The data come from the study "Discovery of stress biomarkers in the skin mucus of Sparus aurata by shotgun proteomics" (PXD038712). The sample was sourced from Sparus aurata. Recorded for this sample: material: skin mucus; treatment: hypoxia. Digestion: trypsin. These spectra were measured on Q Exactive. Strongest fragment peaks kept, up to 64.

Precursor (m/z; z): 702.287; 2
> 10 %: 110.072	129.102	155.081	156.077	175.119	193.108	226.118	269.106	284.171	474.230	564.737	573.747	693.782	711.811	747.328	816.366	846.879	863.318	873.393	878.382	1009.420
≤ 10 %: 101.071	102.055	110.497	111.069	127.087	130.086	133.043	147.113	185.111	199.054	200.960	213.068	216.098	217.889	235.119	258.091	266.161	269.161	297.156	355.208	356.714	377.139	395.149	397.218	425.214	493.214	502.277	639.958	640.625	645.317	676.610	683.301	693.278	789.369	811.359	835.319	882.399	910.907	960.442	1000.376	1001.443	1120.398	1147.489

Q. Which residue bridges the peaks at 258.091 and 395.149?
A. Taking the difference yields 137.058, in agreement with histidine (H), residue mass 137.059.

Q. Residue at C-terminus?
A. It is lysine (K).

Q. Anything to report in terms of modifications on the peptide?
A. Yes, the peptide has carbamidomethylation on C1 and carbamidomethylation on C6.

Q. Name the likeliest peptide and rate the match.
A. {"C[Carbamidomethyl]PHMSC[Carbamidomethyl]EFAHK": "99%"}

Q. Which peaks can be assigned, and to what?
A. 102.06 [imm E], 110.07 [imm H], 129.10 [y1-H2O], 130.09 [y1-NH3], 133.04 [a1], 147.11 [y1], 258.09 [b2], 266.16 [y2-H2O], 284.17 [y2], 355.21 [y3], 377.14 [b3-H2O], 395.15 [b3], 502.28 [y4], 564.74 [y9-H2O 2+], 573.75 [y9 2+], 693.28 [p-H2O 2+], 878.38 [y7], 1009.42 [y8], 1120.40 [b9]

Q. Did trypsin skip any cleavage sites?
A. None present.